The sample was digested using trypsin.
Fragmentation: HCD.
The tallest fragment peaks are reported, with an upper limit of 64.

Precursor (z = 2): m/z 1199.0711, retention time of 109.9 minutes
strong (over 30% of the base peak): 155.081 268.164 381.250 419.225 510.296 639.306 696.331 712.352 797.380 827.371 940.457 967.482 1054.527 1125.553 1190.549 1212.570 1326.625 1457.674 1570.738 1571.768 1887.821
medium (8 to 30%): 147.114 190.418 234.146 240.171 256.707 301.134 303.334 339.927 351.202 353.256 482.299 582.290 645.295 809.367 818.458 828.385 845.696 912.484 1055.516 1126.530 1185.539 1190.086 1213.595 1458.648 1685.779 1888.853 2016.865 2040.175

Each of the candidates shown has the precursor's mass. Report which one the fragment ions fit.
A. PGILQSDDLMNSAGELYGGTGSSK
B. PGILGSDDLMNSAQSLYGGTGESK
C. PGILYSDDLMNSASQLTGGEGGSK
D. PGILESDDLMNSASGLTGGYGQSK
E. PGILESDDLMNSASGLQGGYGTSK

Answer: D
Matched b and y ions per candidate: 11 for A, 7 for B, 6 for C, 25 for D and 21 for E.

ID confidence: near certain
Peak identities: 147.114 [y1]; 155.081 [b2]; 234.146 [y2]; 240.171 [a3]; 268.164 [b3]; 353.256 [a4]; 381.250 [b4]; 419.225 [y4]; 482.299 [a5]; 510.296 [b5]; 582.290 [y5]; 639.306 [y6]; 696.331 [y7]; 712.352 [b7]; 797.380 [y8]; 809.367 [b8-H2O]; 827.371 [b8]; 940.457 [b9]; 967.482 [y10]; 1054.527 [y11]; 1125.553 [y12]; 1185.539 [b11]; 1190.549 [p-NH3 2+]; 1212.570 [y13]; 1326.625 [y14]; 1457.674 [y15]; 1570.738 [y16]; 1685.779 [y17]; 1887.821 [y19]; 2016.865 [y20]